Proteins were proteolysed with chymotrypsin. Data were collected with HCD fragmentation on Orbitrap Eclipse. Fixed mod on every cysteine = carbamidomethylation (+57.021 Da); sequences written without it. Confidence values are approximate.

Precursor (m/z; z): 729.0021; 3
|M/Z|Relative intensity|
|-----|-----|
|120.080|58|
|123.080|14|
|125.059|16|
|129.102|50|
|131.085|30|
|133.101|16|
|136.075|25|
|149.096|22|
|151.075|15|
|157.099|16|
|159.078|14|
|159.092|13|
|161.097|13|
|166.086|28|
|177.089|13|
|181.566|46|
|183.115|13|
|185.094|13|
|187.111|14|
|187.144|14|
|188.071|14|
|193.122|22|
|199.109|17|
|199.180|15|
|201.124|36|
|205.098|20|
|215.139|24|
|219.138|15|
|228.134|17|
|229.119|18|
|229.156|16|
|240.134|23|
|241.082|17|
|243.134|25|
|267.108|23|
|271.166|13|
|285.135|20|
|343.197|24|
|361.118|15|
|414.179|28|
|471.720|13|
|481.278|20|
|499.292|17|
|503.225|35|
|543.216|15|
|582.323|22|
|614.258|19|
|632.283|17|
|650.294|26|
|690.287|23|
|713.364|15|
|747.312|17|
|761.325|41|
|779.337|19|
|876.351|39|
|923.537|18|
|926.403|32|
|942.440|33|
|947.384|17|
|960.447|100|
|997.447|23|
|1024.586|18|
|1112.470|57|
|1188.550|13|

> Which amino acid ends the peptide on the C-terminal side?
Phenylalanine, F.

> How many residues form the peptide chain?
The peptide is 19 residues long.

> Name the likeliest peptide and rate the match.
EKAGLTMNDIDAFEFHEAF, 0.99

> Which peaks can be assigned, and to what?
y1 166.086
y4 503.225
y5 650.294
y6 779.337
y7 926.403
y8 997.447
y9 1112.470
b5 499.292
b9 960.447
b11 1188.550
y5-H2O 632.283
y6-H2O 761.325
b2-H2O 240.134
b4-NH3 2+ 185.094
b5-H2O 481.278
b6-H2O 582.323
b7-H2O 713.364
b9-H2O 942.440
b9-H2O 2+ 471.720
internal-LT-CO 187.144
internal-DI-CO 201.124
internal-LT 215.139
internal-DI 229.119
internal-HE 267.108
internal-FH 285.135
internal-AGLT 343.197
internal-MND 361.118
internal-EFH 414.179
internal-EFHE 543.216
F immonium 120.080